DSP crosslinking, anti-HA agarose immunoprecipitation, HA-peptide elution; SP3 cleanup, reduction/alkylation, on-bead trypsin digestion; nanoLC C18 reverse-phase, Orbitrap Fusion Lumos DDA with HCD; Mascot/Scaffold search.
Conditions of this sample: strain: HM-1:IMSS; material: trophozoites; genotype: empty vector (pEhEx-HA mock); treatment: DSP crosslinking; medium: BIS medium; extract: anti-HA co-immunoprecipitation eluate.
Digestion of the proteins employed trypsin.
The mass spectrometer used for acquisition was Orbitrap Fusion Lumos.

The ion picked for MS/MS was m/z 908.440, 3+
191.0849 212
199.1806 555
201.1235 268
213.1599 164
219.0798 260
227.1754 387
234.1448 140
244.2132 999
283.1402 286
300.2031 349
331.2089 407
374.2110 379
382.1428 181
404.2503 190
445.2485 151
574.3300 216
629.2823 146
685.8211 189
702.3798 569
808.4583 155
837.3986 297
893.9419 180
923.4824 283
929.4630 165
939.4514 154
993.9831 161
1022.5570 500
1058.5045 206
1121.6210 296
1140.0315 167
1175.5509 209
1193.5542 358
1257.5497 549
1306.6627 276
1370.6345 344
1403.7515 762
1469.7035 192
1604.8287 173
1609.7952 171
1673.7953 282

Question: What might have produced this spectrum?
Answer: LLM[+15.9949]AYEEAIGFVIGNM[+15.9949]SYDKDGVR, 99%

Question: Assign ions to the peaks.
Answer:
m/z 331.21: y3
m/z 574.33: y5
m/z 939.45: y8
m/z 1257.55: y11
m/z 629.28: y11²⁺
m/z 1370.63: y12
m/z 685.82: y12²⁺
m/z 1469.70: y13
m/z 1673.80: y15
m/z 837.40: y15²⁺
m/z 893.94: y16²⁺
m/z 929.46: y17²⁺
m/z 993.98: y18²⁺
m/z 1058.50: y19²⁺
m/z 1140.03: y20²⁺
m/z 1175.55: y21²⁺
m/z 227.18: b2
m/z 374.21: b3
m/z 445.25: b4
m/z 1193.55: y11-CH4SO
m/z 1609.80: y15-CH4SO
m/z 199.18: a2
m/z 191.08: int(M[+15.9949]A-CO)
m/z 213.16: int(VI)
m/z 219.08: int(M[+15.9949]A)
m/z 382.14: int(M[+15.9949]AY)